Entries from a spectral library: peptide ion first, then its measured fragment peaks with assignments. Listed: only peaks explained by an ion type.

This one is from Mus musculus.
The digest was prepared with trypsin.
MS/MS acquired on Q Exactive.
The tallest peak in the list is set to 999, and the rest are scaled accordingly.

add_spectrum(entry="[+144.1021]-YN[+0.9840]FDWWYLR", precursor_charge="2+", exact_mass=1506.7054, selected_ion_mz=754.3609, data=[(120.081, 295, "imm F"), (136.076, 879, "imm Y"), (145.108, 353, "tag ion"), (158.092, 127, "y1-NH3"), (159.092, 532, "imm W"), (175.119, 773, "y1"), (249.159, 88, "int(YL-CO)"), (271.176, 128, "y2-NH3"), (277.154, 63, "int(YL)"), (280.179, 92, "a1"), (288.202, 156, "y2"), (302.113, 71, "int(DW)"), (308.173, 138, "b1"), (322.155, 66, "int(WY-CO)"), (350.150, 81, "int(WY)"), (373.166, 139, "int(WW)"), (378.129, 113, "int(N[+0.9840]FD)"), (423.199, 360, "b2"), (434.239, 104, "y3-NH3"), (449.183, 107, "int(FDW)"), (620.319, 64, "y4-NH3"), (637.346, 91, "y4"), (685.294, 301, "b4"), (806.398, 75, "y5-NH3"), (823.425, 999, "y5"), (843.384, 71, "a5"), (871.373, 105, "b5"), (938.451, 142, "y6"), (1085.520, 503, "y7"), (1183.521, 75, "y8-NH3"), (1200.546, 357, "y8")])
Probability correct: 0.99

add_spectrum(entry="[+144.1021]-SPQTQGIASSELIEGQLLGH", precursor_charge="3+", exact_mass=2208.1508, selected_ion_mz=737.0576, data=[(101.071, 71, "imm Q"), (102.055, 106, "imm E"), (110.071, 213, "imm H"), (145.109, 189, "tag ion"), (156.077, 397, "y1"), (158.092, 65, "int(QG-CO)"), (186.087, 222, "int(QG)"), (195.087, 89, "y2-H2O"), (199.071, 152, "int(SE-H2O)"), (213.098, 693, "y2"), (215.139, 85, "int(EL-CO)"), (217.082, 93, "int(SE)"), (226.119, 104, "int(PQ)"), (232.141, 75, "b1"), (242.149, 70, "int(QL)"), (243.134, 93, "int(EL)"), (297.119, 153, "int(EGQ-H2O)"), (299.171, 139, "int(QGI)"), (315.129, 128, "int(EGQ)"), (326.184, 265, "y3"), (428.214, 131, "int(IEGQ)"), (439.267, 180, "y4"), (457.252, 280, "b3"), (550.298, 67, "y5-NH3"), (558.300, 135, "b4"), (624.347, 282, "y6"), (686.358, 219, "b5"), (743.381, 999, "b6"), (753.389, 178, "y7"), (856.465, 448, "b7"), (866.474, 138, "y8"), (927.499, 253, "b8"), (1014.534, 79, "b9"), (1212.590, 72, "b11-H2O"), (1230.608, 167, "b11")])
Probability correct: 0.99

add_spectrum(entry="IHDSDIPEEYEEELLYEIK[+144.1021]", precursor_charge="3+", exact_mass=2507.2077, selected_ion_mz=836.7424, data=[(102.055, 103, "imm E"), (110.071, 158, "imm H"), (136.076, 688, "imm Y"), (145.109, 287, "tag ion"), (199.108, 111, "int(PE-CO)"), (227.102, 275, "int(PE)"), (241.082, 191, "int(EE-H2O)"), (249.160, 96, "int(LY-CO)"), (251.150, 226, "b2"), (253.093, 94, "int(HD)"), (259.092, 201, "int(EE)"), (265.118, 180, "int(EY-CO)"), (277.154, 52, "int(LY)"), (291.215, 999, "y1"), (293.113, 217, "int(EY)"), (356.145, 336, "int(PEE)"), (366.176, 105, "b3"), (404.145, 64, "int(EEY-H2O)"), (404.299, 686, "y2"), (406.197, 70, "int(LYE)"), (422.156, 75, "int(EEY)"), (455.151, 223, "int(HDSD)"), (515.330, 180, "y3-H2O"), (519.206, 74, "int(PEEY)"), (533.341, 288, "y3"), (540.240, 76, "a5"), (550.224, 77, "b5-H2O"), (568.236, 652, "b5"), (648.252, 86, "int(PEEYE)"), (653.325, 174, "a6"), (663.310, 55, "b6-H2O"), (681.320, 601, "b6"), (696.405, 568, "y4"), (777.299, 85, "int(PEEYEE)"), (809.490, 221, "y5"), (1036.456, 173, "b9")])
Probability correct: 0.99

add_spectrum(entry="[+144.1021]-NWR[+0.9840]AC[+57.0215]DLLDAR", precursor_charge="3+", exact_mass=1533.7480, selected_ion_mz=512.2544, data=[(133.043, 158, "imm C(cam)"), (145.108, 75, "tag ion"), (158.092, 93, "y1-NH3"), (159.092, 274, "imm W"), (175.119, 307, "y1"), (201.123, 69, "int(DL-CO)"), (229.118, 52, "int(DL)"), (229.130, 74, "y2-NH3"), (246.156, 999, "y2"), (259.153, 119, "b1"), (276.065, 91, "int(C[+57.0215]D)"), (293.149, 53, "b3-NH3++"), (347.102, 54, "int(AC[+57.0215]D)"), (361.183, 240, "y3"), (445.231, 92, "b2"), (474.267, 337, "y4"), (585.291, 296, "b3-NH3"), (587.352, 239, "y5"), (602.315, 45, "b3"), (656.328, 175, "b4-NH3"), (673.357, 53, "b4"), (702.379, 243, "y6"), (862.412, 91, "y7"), (931.386, 139, "b6-NH3"), (933.450, 63, "y8")])
Probability correct: 0.85